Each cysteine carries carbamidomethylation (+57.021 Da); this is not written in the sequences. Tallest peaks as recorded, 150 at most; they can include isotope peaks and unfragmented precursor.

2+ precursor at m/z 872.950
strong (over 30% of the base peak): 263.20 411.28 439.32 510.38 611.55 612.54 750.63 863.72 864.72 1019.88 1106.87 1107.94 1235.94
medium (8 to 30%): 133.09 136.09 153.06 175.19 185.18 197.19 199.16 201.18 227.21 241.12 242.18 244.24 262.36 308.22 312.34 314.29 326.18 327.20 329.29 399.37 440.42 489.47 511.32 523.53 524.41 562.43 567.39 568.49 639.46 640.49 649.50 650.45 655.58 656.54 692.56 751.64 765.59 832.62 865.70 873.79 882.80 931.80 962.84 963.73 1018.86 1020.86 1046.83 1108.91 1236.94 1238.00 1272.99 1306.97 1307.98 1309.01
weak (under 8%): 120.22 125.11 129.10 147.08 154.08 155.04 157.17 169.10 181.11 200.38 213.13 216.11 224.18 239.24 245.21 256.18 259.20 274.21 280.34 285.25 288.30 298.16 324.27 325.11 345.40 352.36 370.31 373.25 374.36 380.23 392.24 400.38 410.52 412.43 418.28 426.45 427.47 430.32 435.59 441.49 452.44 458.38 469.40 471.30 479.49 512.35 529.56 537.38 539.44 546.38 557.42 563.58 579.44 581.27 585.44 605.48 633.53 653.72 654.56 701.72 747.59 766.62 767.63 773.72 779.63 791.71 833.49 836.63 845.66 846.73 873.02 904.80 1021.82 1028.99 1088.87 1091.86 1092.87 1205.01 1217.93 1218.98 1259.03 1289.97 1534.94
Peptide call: [Gln->pyro-Glu]-QTLLAESGVLTSYSHR (confidence 99%)
Chemical formula: C76H121N21O26
Residues whose order the peaks leave open: Q1-L3
Peak labels: 439.32: b4, 863.72: y7, 1106.87: y10, 510.38: b5 or y9 2+, 1107.94: y10 isotope, 611.55: a6, 750.63: y6, 1019.88: y9, 1235.94: y11, 1236.94: y11 isotope, 326.18: b3, 440.42: b4 isotope, 1020.86: y9 isotope, 185.18: a2, 175.19: y1, 1306.97: y12, 649.50: y5, 751.64: y6 isotope, 639.46: b6, 399.37: y3, 765.59: b8-H2O, 562.43: y4, 962.84: y8, 640.49: b6 isotope, 136.09: Imm-Y, 312.34: y2, 882.80: b9, 845.66: y7-H2O, 1289.97: y12-NH3, 563.58: y4 isotope, 400.38: y3 isotope, 1088.87: y10-H2O, 1217.93: y11-H2O

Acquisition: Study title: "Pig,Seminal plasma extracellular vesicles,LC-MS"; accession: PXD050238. The sample under study is from Sus scrofa domesticus. Conditions of this sample: strain: Yorkshire; material: seminal plasma extracellular vesicles; extract: ultracentrifugation-isolated vesicles, urea lysis, FASP trypsin digest. Digestion was done with trypsin. Fragmentation was carried out by HCD, with Orbitrap Fusion as the instrument. Fragment masses are of low resolution, good to about 0.5 m/z.